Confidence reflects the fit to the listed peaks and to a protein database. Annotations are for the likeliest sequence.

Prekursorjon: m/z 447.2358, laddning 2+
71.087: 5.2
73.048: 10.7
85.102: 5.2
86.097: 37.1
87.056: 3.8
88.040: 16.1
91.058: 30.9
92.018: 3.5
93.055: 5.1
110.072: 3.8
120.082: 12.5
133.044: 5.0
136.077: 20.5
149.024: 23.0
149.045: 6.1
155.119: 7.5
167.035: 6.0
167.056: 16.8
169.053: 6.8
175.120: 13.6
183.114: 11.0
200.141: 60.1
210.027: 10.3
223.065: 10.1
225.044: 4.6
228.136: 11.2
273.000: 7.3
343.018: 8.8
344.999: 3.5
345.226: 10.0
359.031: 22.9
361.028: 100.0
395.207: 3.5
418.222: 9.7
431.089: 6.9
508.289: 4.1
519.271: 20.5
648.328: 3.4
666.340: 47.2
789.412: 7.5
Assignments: 175.120 (y1 +R), 418.222 (y3 +GW), 519.271 (y4 +T), 666.340 (y5 +F), 228.136 (b2 +NL), 648.328 (y5-H2O), 87.056 (a1), 200.141 (a2), 86.097 (imm L/I), 120.082 (imm F)
Best hit: NLFTGWR [98%]
Molecular formula: C42H60N12O10 | Theoretical neutral mass: 892.4555 Da | Matched intensity: 36% | Order taken from the database: N1-L2, G5-W6

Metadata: Peptides were produced with trypsin as the protease. Instrument: Q Exactive.